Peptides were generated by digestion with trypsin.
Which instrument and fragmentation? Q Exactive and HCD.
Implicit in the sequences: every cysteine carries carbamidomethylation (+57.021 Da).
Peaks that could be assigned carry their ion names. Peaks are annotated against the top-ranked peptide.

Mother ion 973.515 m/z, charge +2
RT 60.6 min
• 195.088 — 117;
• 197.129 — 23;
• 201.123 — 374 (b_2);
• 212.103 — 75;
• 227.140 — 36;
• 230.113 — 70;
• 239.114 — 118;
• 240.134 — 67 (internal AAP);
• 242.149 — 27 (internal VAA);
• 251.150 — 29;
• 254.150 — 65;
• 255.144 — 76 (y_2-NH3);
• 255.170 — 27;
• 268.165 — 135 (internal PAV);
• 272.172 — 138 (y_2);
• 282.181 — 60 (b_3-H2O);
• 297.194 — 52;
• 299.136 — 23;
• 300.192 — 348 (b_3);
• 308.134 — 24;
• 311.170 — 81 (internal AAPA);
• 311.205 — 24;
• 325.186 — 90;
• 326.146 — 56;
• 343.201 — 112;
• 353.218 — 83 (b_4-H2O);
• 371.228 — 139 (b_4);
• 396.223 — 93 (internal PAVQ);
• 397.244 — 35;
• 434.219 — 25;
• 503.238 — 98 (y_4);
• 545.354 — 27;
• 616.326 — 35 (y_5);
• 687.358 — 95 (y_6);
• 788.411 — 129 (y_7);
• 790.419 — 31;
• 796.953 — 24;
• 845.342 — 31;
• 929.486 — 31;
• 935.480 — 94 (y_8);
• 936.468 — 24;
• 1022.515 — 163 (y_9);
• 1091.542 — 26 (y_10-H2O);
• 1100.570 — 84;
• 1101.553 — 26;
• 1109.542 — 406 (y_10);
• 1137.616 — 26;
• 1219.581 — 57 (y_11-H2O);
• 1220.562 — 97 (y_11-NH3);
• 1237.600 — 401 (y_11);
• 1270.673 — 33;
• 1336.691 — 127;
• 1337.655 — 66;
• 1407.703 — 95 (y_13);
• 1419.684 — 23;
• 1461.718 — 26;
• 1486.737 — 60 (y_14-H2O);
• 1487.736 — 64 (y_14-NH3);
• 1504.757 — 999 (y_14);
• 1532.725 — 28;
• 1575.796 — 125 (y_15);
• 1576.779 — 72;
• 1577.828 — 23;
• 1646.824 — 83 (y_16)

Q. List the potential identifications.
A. SLVAAPAVQSSFTALCAPR
How sure: confident, 99%

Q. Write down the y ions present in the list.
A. y2, y4, y5, y6, y7, y8, y9, y10, y11, y13, y14, y15 and y16.

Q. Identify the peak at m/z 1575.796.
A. Identity of m/z 1575.796: y_15 - the last 15 residues (APAVQSSFTALCAPR), charge 1+.

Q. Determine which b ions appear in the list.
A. b2, b3 and b4.